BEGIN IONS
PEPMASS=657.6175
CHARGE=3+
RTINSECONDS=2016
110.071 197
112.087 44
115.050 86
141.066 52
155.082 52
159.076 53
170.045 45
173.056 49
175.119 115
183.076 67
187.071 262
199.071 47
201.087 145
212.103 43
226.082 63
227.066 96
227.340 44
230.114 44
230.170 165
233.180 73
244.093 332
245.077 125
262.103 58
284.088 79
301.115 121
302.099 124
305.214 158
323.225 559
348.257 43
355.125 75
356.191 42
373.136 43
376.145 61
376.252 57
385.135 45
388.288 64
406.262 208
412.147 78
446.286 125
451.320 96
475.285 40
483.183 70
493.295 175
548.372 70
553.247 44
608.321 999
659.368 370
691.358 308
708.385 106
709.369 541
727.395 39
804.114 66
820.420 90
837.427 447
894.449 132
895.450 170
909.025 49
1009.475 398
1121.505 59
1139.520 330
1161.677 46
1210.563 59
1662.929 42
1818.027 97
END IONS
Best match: (+304.21)-TSDTQGDEAEAGEGGEN (99%)
Mods: a TMTpro tag on the N-terminus; Calculated mass: 1969.8309 Da; Precursor error: -0.1 ppm; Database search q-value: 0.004; Organism: Rattus norvegicus; Neutral mass: 1969.831 Da; Order taken from the database: E8-E13, E16-N17
Annotated peaks: 115.050: y1-H2O, 159.076: int. GE-CO, 173.056: int. GD, 183.076: int. EA-H2O, 187.071: int. GE, 201.087: int. EA, 212.103: int. TQ-H2O, 230.114: int. TQ, 244.093: y2-H2O, 245.077: y2-NH3, 262.103: y2, 301.115: y3-H2O, 302.099: y3-NH3, 305.214: cleaved tag, 373.136: int. GDEA, 376.145: y4, 406.262: b1, 475.285: b2-H2O, 493.295: b2, 608.321: b3, 691.358: b4-H2O, 709.369: b4, 837.427: b5, 894.449: b6, 1009.475: b7

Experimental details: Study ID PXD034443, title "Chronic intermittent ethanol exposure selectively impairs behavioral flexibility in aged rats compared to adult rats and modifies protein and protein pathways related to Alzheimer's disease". Sample: Rattus norvegicus. Hippocampus homogenized in 8 M urea/HEPES by sonication, reduced with TCEP, alkylated with iodoacetamide, trypsin digested; TMTpro labelled, fractionated, phosphopeptides enriched for phospho runs; analysed on Q Exactive HF. The sample: material: hippocampus; time: young adult (8 weeks old at start); tmt mix: ethanol gavage and water gavage rats; fraction: 8. Digested with trypsin. Which instrument? Q Exactive HF.